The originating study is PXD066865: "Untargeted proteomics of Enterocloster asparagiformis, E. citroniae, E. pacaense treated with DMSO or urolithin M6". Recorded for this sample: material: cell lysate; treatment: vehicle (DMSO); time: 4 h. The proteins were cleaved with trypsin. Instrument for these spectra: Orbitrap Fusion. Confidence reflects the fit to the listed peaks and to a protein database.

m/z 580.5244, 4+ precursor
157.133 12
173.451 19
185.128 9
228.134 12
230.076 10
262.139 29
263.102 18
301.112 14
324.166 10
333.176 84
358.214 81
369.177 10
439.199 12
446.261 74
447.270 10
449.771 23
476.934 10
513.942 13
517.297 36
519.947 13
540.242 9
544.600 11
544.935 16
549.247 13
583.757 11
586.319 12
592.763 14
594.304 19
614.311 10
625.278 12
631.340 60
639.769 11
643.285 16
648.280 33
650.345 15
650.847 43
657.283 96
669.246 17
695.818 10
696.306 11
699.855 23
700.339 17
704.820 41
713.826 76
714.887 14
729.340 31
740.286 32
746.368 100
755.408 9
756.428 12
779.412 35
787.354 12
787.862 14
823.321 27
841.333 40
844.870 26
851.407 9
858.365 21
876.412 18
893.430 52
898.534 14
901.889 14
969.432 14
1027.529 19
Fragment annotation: 262.139 y2 +DK, 333.176 y3 +A, 446.261 y4 +I, 517.297 y5 +A, 631.340 y6 +N, 746.368 y7 +D, 893.430 y8 +F, 324.166 b3 +VSH, 669.246 b6 +DDD, 740.286 b7 +A, 841.333 b8 +T, 969.432 b9 +K, 549.247 b10++ +Q, 592.763 b11++ +S, 657.283 b12++ +E, 713.826 b13++ +L, 787.354 b14++ +F, 844.870 b15++ +D, 901.889 b16++ +N, 625.278 b17+++ +A, 614.311 y6-NH3, 729.340 y7-NH3, 876.412 y8-NH3, 823.321 b8-H2O, 540.242 b10-H2O++, 583.757 b11-H2O++, 648.280 b12-H2O++, 704.820 b13-H2O++, 157.133 AI-CO internal, 185.128 AI internal, 230.076 DN internal, 263.102 FD internal, 301.112 DNA internal, 787.862 b14++ M+1
Putative peptide: VSHDDDATKQSELFDNAIADK - 0.99
Modified residues: none
Elemental formula: C97H151N27O39
Theoretical neutral mass: 2318.0662 Da
Precursor mass error: +1.0 ppm
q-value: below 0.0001
Protein match: D-ribose ABC transporter substrate-binding protein (WMQ36_02005, A0ABV1D021)
Organism: Enterocloster hominis
Observed mass: 2318.068 Da
Residues whose order the peaks leave open: V1-H3, D20-K21